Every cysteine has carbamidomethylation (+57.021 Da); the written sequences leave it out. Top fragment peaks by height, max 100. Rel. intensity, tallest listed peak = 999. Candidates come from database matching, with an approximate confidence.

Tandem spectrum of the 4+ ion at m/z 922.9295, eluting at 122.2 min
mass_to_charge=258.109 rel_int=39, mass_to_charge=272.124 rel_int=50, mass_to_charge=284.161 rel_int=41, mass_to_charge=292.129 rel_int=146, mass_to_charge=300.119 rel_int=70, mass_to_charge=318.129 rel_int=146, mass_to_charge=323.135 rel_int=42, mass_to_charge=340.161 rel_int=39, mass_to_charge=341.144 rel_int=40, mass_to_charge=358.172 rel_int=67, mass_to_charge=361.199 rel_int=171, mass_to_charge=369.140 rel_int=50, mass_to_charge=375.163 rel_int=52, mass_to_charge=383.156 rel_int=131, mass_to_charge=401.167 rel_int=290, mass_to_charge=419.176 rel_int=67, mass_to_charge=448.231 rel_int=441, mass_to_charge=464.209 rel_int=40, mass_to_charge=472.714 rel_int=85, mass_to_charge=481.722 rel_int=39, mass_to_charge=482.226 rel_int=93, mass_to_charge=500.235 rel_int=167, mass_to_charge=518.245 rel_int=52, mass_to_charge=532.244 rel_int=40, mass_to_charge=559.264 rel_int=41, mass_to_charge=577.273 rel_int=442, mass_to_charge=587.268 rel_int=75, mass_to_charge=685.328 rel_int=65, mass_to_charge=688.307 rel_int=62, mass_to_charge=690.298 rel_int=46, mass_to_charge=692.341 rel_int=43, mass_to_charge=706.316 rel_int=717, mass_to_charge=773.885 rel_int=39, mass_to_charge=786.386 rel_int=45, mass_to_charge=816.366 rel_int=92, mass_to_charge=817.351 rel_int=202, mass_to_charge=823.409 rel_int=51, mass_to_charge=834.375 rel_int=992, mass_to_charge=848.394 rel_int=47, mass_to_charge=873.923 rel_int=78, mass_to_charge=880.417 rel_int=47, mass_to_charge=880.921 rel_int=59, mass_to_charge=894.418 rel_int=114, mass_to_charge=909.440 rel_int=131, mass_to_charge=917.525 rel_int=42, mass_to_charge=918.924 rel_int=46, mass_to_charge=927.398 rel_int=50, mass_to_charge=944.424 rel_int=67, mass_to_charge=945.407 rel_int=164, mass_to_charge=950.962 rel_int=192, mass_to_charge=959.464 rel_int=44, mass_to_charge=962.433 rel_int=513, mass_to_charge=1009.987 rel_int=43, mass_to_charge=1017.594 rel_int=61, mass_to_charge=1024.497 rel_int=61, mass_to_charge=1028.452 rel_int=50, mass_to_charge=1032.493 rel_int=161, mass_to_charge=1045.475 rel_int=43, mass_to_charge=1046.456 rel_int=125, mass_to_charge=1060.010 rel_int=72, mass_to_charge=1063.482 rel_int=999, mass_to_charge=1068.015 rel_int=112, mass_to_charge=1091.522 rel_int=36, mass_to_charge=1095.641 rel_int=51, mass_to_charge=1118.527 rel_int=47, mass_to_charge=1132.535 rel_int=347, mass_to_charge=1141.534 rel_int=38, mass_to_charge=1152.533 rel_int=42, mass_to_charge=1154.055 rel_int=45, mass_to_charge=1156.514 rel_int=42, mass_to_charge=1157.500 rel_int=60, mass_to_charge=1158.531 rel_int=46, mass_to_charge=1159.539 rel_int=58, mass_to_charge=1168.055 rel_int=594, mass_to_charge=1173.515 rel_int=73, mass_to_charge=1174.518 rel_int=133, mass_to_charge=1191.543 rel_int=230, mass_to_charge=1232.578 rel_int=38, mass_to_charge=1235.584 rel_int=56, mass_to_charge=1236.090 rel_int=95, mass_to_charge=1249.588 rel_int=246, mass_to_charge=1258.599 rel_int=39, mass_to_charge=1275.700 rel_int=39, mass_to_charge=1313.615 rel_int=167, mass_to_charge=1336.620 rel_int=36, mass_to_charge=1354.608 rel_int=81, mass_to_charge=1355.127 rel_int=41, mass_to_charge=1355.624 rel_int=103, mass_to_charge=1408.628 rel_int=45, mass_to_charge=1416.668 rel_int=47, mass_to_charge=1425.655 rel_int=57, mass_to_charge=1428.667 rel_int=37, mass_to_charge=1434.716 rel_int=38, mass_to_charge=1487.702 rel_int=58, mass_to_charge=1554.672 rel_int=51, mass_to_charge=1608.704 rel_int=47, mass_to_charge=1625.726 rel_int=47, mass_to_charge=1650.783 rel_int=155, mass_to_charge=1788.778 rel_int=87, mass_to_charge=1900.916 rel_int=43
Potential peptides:
1) SETTVGDGTNRNLAAYHLYAEAYQTQQEESWR, probability 0.99
Mods: none
Formula: C158H234N46O57
Calculated monoisotopic mass: 3687.6826 Da
Source protein: Uncharacterized protein (LtaPh_1912651, A0A640KEC3)
Position in protein: 290-321
Organism: Leishmania tarentolae
Precursor neutral mass: 3687.689 Da
Fragment ions: {"258.109": "QE internal", "272.124": "VGD internal", "292.129": "YQ internal", "300.119": "b3-18", "318.129": "b3", "340.161": "QTQ-18 internal", "358.172": "QTQ internal", "361.199": "y2", "401.167": "b4-18", "419.176": "b4", "448.231": "y3", "472.714": "y7-18^2+", "481.722": "y7^2+", "500.235": "b5-18", "518.245": "b5", "532.244": "y8^2+", "559.264": "y4-18", "577.273": "y4", "587.268": "y9-18^2+", "688.307": "y5-18", "690.298": "b7", "706.316": "y5", "816.366": "y6-18", "817.351": "y6-17", "834.375": "y6", "894.418": "b17^2+", "944.424": "y7-18", "945.407": "y7-17", "950.962": "b18^2+", "962.433": "y7", "1032.493": "b19^2+", "1045.475": "y8-18", "1046.456": "y8-17", "1063.482": "y8", "1068.015": "b20^2+", "1132.535": "b21^2+", "1159.539": "b22-17^2+", "1168.055": "b22^2+", "1173.515": "y9-18", "1174.518": "y9-17", "1191.543": "y9", "1249.588": "b23^2+", "1313.615": "b24^2+", "1354.608": "y10", "1355.127": "b25-18^2+", "1355.624": "b25-17^2+", "1408.628": "y11-17", "1416.668": "b14", "1425.655": "y11", "1487.702": "b15", "1554.672": "y12", "1608.704": "y13-17", "1625.726": "y13", "1650.783": "b16", "1788.778": "y14", "1900.916": "b18"}

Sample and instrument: Species in the dataset: Leishmania tarentolae and Trypanosoma cruzi cruzi. Protein cleavage by trypsin. The spectra come from Q Exactive, and fragmentation was by HCD.